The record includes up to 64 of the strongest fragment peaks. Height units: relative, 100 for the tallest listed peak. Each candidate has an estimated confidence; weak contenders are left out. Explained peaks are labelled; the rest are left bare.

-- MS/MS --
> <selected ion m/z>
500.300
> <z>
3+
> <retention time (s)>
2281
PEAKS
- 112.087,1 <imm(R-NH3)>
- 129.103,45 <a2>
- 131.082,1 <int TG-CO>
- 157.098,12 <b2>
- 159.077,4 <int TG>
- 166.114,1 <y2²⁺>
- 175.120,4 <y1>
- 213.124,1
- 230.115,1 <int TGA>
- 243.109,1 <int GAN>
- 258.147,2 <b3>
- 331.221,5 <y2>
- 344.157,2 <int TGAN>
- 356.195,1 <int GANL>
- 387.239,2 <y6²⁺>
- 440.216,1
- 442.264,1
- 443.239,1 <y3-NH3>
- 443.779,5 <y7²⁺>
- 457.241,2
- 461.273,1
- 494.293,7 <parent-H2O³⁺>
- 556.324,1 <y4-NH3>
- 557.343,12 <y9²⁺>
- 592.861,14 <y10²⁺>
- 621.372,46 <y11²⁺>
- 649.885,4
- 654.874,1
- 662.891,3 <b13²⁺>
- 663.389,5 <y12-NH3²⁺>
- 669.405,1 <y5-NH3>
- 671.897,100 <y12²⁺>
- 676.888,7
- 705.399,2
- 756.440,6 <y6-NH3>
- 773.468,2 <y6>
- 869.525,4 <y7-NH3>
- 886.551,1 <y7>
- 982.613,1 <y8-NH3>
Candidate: GVTGANLLSLLERR (confident)
Share of listed intensity explained: 94%
Bond coverage: 8 of 13
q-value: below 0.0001
Organism: Nitratidesulfovibrio vulgaris

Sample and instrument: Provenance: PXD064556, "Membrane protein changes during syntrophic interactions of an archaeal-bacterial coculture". Species in the dataset: Nitratidesulfovibrio vulgaris str. Hildenborough and Methanococcus maripaludis S2. The sample: material: whole cells; medium: CCMA medium, anaerobic, 37 °C; time: stationary phase. The proteins were cleaved with trypsin. Fragmentation by HCD; spectra measured on Orbitrap Exploris 480.